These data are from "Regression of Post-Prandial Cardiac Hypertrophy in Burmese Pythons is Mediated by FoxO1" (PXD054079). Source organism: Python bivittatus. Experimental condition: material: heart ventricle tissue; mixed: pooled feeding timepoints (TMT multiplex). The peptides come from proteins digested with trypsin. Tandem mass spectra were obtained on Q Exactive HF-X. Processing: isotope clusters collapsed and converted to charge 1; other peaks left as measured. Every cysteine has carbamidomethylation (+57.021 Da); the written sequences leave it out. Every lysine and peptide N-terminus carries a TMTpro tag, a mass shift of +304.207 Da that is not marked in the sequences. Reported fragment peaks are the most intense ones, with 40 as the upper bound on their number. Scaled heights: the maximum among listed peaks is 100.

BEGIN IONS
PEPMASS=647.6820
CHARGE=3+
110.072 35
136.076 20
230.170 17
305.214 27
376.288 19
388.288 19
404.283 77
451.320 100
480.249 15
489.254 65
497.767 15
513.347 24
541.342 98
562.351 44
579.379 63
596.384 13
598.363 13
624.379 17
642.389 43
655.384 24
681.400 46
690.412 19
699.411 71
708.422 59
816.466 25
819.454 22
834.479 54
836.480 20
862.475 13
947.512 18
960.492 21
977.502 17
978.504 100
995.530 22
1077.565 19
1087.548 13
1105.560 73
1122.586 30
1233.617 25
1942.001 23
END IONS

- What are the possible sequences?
  VHTGYDQQEQK
Est. probability: 0.99

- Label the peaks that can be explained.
  H immonium (110.072) | Y immonium (136.076) | cleaved tag (305.214) | a1 (376.288) | b1 (404.283) | y1 (451.320) | b6-H2O^2 (480.249) | b6^2 (489.254) | a2 (513.347) | b2 (541.342) | y2-NH3 (562.351) | y2 (579.379) | b3-H2O (624.379) | b3 (642.389) | b4-H2O (681.400) | y3-H2O (690.412) | b4 (699.411) | y3 (708.422) | y4-NH3 (819.454) | a5 (834.479) | y4 (836.480) | b5 (862.475) | y5-NH3 (947.512) | b6 (977.502) | a7 (1077.565) | b7-H2O (1087.548) | b7 (1105.560) | b8 (1233.617)

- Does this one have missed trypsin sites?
  Missed cleavages: none.